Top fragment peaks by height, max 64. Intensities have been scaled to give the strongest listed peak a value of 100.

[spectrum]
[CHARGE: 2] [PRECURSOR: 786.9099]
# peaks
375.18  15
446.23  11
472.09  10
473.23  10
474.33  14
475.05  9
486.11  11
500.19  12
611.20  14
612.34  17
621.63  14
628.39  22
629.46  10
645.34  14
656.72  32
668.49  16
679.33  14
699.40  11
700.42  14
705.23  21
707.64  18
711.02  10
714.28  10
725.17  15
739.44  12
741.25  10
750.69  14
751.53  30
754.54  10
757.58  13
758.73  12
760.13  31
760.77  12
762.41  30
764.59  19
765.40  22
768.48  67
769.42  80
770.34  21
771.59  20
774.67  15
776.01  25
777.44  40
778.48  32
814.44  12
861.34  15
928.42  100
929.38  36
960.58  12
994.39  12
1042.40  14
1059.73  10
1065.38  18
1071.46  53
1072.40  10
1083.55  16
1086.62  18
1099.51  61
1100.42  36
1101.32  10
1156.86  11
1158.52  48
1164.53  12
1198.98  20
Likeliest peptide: IFNVGNPNNEVTVR
P(correct): 0.99
Close rivals: none in contention
PTMs: none | Formula: C68H109N21O22 | Theoretical neutral mass: 1571.8056 Da | Matched intensity: 31% | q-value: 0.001 | Cleavage: one end was not made by the enzyme | Order not shown by the fragments: I1-F2, N3-V4, P7-R14
Ion assignments: 928.42 -> y8 | 1042.40 -> y9 | 1099.51 -> y10 | 656.72 -> y12^2 | 645.34 -> b6 | 699.40 -> y6-18 | 814.44 -> y7-17 | 628.39 -> b6-17 | 446.23 -> a4 | 375.18 -> y3 or b3 | 474.33 -> y4 or b4 | 777.44 -> prec-18^2 | 629.46 -> b6-17 13C | 929.38 -> y8 13C | 1100.42 -> y10 13C

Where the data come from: Derived from Ceratopteris richardii. Conditions of this sample: run type: fraction series; material: frond extract; extract: native extract, size exclusion chromatography. The enzyme used for digestion was trypsin. MS instrument: Orbitrap Fusion. Fragments were measured at unit resolution, so match them within 0.5 m/z.